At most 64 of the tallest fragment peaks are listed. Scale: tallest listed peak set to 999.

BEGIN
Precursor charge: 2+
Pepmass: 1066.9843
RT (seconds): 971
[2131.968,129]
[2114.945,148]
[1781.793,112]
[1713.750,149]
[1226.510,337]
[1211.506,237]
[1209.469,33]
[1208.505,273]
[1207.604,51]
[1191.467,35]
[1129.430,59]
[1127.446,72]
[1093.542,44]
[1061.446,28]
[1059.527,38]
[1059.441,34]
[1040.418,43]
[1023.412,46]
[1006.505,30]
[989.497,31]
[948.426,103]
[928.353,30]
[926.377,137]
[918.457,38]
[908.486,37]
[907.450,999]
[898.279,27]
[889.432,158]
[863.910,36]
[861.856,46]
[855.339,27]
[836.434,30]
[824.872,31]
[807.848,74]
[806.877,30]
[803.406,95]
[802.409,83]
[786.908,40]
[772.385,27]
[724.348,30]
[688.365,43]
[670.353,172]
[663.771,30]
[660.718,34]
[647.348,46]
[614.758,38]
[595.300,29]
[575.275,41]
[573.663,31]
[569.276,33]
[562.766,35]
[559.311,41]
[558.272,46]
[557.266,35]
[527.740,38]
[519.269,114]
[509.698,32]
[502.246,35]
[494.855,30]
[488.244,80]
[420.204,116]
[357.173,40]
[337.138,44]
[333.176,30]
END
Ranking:
  SISASSARFVSS[-18.0106]GSGGGYGGGM[+15.9949]R (confidence 20%)
  SISASSARFVSSGS[-18.0106]GGGYGGGM[+15.9949]R (confidence 20%)
  another sequence or form (confidence 60%)
Localization is not certain.
Observed mass: 2131.954 Da
Interpreted peaks (top candidate): 889.432 = b9-H2O+; 907.450 = b9+; 989.497 = b10-NH3+; 1006.505 = b10+; 1023.412 = y12-NH3+; 1040.418 = y12+; 1093.542 = b11+; 1127.446 = y13+; 1208.505 = y14-H2O+; 1209.469 = y14-NH3+; 1226.510 = y14+

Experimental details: Sampled organism(s): Homo sapiens. Protease used: trypsin. Fragmentation was carried out by CID, with timsTOF Pro as the instrument.